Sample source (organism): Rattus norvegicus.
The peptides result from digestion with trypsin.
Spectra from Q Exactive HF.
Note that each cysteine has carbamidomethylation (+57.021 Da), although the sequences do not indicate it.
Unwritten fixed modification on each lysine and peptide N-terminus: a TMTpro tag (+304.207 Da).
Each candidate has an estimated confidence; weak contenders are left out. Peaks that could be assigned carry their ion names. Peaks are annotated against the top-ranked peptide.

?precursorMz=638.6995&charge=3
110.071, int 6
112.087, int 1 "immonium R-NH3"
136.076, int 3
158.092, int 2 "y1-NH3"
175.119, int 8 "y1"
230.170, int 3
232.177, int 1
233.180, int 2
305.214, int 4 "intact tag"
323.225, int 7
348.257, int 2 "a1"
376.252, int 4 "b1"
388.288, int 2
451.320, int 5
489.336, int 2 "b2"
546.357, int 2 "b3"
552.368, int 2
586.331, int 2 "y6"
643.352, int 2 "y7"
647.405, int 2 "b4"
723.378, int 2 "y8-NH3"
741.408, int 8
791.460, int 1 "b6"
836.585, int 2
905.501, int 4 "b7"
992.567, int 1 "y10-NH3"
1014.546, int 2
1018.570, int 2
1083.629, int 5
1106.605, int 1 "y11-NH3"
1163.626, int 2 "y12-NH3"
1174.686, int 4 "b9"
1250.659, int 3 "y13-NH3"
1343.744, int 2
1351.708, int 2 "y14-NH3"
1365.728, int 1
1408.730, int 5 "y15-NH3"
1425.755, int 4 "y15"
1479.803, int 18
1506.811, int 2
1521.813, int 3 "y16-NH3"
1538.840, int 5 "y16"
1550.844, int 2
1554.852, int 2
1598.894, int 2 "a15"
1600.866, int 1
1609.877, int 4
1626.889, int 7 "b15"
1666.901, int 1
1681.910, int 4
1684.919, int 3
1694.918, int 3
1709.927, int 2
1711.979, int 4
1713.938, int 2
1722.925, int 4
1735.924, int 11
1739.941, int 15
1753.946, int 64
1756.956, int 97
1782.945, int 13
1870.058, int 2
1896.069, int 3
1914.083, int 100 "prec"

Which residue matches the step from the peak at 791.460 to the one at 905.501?
Between the peaks lies a gap of 114.041, matching asparagine (N), for which the residue mass is 114.043.

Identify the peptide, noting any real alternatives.
ALGTSGNLRPGPSGGLR [confident, 99%]

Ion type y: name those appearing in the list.
y1, y6, y7, y15 and y16.

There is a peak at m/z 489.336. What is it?
m/z 489.336 is labelled b2, which refers to the first 2 residues (AL), charge 1+.